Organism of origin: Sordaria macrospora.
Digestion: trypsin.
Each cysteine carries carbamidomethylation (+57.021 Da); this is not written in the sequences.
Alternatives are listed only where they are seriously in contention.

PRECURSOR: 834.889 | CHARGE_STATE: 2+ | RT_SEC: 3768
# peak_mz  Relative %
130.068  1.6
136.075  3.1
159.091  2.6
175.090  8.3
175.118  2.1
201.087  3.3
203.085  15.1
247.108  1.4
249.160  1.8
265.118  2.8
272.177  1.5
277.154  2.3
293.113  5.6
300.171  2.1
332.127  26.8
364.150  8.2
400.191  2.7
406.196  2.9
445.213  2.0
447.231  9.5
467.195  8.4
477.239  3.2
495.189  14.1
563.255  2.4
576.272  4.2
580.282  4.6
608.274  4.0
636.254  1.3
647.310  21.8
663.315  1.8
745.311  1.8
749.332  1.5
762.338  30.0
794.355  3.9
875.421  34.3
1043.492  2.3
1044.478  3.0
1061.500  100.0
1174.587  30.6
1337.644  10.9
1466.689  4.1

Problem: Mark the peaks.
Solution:
175.118,y1 +R
447.231,y4 +GNT
576.272,y5 +E
647.310,y6 +A
762.338,y7 +D
875.421,y8 +I
1061.500,y9 +W
1174.587,y10 +I
1337.644,y11 +Y
1466.689,y12 +E
203.085,b2 +MA
332.127,b3 +E
495.189,b4 +Y
608.274,b5 +I
794.355,b6 +W
745.311,y7-NH3
1043.492,y9-H2O
1044.478,y9-NH3
175.090,a2
467.195,a4
580.282,a5
201.087,internal-AE
249.160,internal-YI-CO
265.118,internal-EY-CO
272.177,internal-IW-CO
277.154,internal-YI
293.113,internal-EY
300.171,internal-IW
364.150,internal-AEY
406.196,internal-EYI
136.075,imm Y
159.091,imm W

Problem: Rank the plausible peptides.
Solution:
1. MAEYIWIDAEGNTR | firm, 99%